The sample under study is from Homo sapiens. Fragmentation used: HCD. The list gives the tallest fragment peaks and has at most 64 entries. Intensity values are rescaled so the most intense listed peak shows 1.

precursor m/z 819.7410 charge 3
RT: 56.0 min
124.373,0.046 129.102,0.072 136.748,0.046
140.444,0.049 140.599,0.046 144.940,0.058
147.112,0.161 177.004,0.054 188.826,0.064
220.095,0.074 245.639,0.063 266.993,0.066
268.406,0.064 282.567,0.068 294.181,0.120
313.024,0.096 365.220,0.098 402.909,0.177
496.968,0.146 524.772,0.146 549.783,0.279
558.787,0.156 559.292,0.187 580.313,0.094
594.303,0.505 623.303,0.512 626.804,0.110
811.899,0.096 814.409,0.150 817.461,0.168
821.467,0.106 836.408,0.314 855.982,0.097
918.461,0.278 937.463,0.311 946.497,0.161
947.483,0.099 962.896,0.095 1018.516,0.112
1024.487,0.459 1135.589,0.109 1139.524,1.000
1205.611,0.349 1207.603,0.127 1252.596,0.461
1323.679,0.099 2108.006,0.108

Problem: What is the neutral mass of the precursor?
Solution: That works out to 2456.201 Da: (m/z − 1.00728) × 3.

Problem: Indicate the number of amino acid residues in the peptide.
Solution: The peptide is 22 residues long.

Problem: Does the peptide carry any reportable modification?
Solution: No modification to report.

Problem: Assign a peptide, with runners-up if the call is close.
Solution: KNNLSFIETSALDSTNVEEAFK
Match confidence: 99%

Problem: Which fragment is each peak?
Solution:
ion	m/z
y1	147.112
y2	294.181
y3	365.220
y5	623.303
y7	836.408
y8	937.463
y9	1024.487
y10	1139.524
y11	1252.596
y11(2+)	626.804
b7	817.461
b8	946.497
b11	1205.611
y1-H2O	129.102
b10-H2O(2+)	558.787
b11-H2O(2+)	594.303
b10-H2O(2+) M+1	559.292